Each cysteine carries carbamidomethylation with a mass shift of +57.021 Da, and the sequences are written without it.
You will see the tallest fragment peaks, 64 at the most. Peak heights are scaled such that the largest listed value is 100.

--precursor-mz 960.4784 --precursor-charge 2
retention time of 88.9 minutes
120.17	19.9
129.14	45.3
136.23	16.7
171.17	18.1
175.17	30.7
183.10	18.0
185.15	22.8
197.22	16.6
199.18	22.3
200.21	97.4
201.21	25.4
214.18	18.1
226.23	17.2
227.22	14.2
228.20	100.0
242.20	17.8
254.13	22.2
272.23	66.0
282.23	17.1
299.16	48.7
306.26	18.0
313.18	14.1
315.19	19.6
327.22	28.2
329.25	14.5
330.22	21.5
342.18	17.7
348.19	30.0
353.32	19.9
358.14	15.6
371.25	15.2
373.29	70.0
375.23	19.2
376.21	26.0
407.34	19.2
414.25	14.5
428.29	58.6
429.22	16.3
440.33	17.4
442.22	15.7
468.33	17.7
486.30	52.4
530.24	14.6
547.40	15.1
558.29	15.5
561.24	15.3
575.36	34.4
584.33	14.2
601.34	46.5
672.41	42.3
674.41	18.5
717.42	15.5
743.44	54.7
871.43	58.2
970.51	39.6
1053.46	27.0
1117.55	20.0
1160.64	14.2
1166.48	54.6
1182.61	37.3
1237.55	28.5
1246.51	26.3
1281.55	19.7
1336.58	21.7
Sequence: NIAEFVEM(+15.99)VQAADITPR - high
Modified residues: oxidation on M8
Chemical formula: C83H134N22O28S
Monoisotopic mass: 1918.9459 Da
Share of listed intensity explained: 56%
Cleavages seen: 15 of 16
Species: Salmonella phage
Residues whose order the peaks leave open: N1-I2
Fragment ions: [(228.20, "b2"), (200.21, "a2"), (373.29, "y3"), (272.23, "y2"), (428.29, "b4"), (871.43, "y8"), (743.44, "y7"), (486.30, "y4"), (299.16, "b3"), (601.34, "y5"), (672.41, "y6"), (970.51, "y9"), (575.36, "b5"), (175.17, "y1"), (1246.51, "y11"), (254.13, "y2-H2O"), (1117.55, "y10"), (120.17, "imm F"), (674.41, "b6"), (468.33, "y4-H2O"), (282.23, "b3-NH3"), (429.22, "b4 iso1"), (558.29, "b5-NH3"), (547.40, "a5"), (584.33, "y5-NH3"), (1160.64, "b10-NH3")]

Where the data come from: This sample is of Salmonella phage SPN3US origin. Recorded for this sample: material: cells; medium: M9CA medium with glucose. The proteins were cleaved with trypsin. Note that the instrument was Orbitrap Fusion Lumos. Expect fragment mass errors of up to 0.5 m/z.